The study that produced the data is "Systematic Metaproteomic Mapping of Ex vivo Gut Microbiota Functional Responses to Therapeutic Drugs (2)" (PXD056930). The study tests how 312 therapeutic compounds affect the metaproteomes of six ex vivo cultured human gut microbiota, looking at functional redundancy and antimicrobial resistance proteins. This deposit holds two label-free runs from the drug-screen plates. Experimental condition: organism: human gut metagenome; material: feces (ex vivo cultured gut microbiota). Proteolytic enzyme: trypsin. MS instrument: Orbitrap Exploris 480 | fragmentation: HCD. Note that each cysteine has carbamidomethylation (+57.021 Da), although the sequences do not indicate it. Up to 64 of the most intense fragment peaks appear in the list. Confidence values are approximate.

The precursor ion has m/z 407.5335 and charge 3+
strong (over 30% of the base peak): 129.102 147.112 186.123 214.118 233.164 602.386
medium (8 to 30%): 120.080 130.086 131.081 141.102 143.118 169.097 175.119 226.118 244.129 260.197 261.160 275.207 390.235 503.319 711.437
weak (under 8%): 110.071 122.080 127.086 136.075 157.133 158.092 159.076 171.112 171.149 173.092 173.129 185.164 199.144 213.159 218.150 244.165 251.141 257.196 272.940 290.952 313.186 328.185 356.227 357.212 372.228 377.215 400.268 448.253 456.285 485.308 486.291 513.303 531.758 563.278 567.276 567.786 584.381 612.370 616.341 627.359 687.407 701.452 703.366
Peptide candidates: {"SADRVEDATTR": "probable, 85%"}
Elemental formula: C47H81N17O21
Precursor mass error: -0.5 ppm
Matched intensity: 7%
Bond coverage: 6 of 10
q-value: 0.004
Peptide ends: one end was not made by the enzyme
Order not fixed by the main ion series: D3-E6
Ions assigned: a2 at 131.081, y1-NH3 at 158.092, b2 at 159.076, y1 at 175.119, y3 at 377.215, y4 at 448.253, y9²⁺ at 531.758, y5 at 563.278, y10²⁺ at 567.276